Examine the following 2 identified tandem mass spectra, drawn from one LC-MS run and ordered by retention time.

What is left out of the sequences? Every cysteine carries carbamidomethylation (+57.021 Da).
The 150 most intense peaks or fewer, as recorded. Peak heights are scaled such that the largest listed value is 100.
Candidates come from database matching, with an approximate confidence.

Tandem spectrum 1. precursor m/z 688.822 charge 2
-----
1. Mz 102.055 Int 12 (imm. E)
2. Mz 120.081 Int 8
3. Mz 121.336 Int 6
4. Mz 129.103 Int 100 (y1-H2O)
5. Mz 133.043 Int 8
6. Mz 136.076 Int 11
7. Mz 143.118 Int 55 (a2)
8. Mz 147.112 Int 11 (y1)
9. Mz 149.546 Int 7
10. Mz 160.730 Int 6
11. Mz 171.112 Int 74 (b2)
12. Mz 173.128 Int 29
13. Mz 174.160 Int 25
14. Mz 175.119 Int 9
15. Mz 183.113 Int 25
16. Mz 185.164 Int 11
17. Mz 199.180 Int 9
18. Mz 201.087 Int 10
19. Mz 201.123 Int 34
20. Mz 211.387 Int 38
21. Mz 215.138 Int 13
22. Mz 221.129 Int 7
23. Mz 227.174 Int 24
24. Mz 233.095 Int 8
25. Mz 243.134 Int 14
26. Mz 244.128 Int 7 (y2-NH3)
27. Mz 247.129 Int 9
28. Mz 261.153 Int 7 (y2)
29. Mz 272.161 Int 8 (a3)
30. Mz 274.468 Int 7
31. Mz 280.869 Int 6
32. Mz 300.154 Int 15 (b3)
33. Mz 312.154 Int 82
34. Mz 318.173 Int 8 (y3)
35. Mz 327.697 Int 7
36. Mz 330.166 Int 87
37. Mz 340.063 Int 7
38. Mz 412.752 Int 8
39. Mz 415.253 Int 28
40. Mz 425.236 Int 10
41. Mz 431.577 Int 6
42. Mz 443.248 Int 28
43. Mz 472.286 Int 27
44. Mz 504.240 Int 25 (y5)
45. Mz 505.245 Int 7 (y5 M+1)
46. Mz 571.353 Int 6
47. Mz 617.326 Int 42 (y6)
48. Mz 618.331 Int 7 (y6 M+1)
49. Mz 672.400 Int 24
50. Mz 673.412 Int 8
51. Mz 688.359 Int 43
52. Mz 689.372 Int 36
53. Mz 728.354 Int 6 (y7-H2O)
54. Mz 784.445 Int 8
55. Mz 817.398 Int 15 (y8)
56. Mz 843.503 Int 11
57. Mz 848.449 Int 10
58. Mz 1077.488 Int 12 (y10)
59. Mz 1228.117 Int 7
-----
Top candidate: VAEMEAELGEGNK
Confidence: 99%
Molecular formula: C56H93N15O23S
Matched intensity: 35%
Backbone bonds with an ion: 8 of 12
Order taken from the database: V1-A2, M4-E5, A6-E7, G9-E10

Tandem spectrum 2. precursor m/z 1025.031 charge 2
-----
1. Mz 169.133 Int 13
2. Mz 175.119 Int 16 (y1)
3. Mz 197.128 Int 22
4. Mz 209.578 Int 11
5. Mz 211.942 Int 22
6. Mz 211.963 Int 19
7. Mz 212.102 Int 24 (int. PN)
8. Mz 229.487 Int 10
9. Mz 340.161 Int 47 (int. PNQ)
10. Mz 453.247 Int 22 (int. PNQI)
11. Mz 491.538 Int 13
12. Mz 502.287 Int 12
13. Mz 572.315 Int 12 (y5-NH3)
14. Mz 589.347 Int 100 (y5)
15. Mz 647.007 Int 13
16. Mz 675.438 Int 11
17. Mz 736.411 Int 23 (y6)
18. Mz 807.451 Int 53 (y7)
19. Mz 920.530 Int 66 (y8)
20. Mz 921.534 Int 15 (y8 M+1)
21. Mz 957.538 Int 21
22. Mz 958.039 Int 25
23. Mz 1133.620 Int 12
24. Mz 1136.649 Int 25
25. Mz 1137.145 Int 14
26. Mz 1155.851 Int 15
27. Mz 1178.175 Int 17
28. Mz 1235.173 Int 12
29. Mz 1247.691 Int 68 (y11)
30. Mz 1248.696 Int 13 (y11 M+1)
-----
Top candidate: SDFPNQINNVLAFPGIFR
Confidence: 90%
Molecular formula: C95H141N25O26
Matched intensity: 61%
Backbone bonds with an ion: 6 of 17
Order taken from the database: S1-I7, N8-V10, P14-F17

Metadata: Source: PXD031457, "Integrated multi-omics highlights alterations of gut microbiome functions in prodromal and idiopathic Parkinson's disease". The sample: organism: human gut metagenome; material: feces. The proteins underwent trypsin digestion. The data come from Q Exactive HF.